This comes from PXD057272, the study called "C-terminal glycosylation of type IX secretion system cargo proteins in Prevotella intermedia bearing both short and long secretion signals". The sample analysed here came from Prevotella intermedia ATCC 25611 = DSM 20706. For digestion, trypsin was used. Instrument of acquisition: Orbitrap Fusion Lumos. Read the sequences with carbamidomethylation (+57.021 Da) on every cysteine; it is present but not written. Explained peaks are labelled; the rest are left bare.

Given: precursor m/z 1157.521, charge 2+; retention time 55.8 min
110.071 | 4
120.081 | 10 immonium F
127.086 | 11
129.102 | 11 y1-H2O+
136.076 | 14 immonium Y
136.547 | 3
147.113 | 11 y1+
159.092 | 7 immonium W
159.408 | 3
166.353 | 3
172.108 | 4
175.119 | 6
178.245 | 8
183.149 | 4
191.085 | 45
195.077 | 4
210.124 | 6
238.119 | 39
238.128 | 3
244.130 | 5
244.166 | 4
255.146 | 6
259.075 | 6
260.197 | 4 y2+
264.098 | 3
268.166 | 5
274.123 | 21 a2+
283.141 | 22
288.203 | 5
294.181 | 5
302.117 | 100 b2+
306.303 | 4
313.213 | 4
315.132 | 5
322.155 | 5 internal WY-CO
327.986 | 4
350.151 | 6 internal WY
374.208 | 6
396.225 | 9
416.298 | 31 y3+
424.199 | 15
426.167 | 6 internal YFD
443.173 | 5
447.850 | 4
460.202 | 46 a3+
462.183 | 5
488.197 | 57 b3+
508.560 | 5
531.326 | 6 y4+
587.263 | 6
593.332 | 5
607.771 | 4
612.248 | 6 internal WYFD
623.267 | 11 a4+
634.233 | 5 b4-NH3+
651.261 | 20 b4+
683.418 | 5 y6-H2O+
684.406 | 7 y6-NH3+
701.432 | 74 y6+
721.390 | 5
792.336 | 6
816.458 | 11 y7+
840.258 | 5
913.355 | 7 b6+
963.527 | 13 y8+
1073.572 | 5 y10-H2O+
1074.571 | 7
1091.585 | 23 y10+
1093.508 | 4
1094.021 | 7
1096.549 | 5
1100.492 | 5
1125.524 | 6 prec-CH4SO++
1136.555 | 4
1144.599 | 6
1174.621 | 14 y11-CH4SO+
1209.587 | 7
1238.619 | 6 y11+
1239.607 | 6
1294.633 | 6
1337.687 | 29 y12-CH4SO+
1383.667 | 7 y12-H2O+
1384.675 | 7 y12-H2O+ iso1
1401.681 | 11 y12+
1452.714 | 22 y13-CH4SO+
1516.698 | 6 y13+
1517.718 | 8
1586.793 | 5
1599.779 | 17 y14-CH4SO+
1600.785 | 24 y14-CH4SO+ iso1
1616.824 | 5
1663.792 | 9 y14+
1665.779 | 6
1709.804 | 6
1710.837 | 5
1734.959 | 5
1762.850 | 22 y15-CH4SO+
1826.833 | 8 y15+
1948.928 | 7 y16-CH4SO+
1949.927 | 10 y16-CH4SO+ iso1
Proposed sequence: (+42.01)-MQWYFDYM(+15.99)GAFDGLDRLK
Est. probability: 85%
Modified residues: acetylation on the N-terminus and oxidation on M8 | Share of listed intensity explained: 65% | Bonds covered: 14 of 17 | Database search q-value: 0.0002 | Precursor neutral mass: 2313.027 Da | Order not shown by the fragments: M1-Q2, G9-A10, G13-L14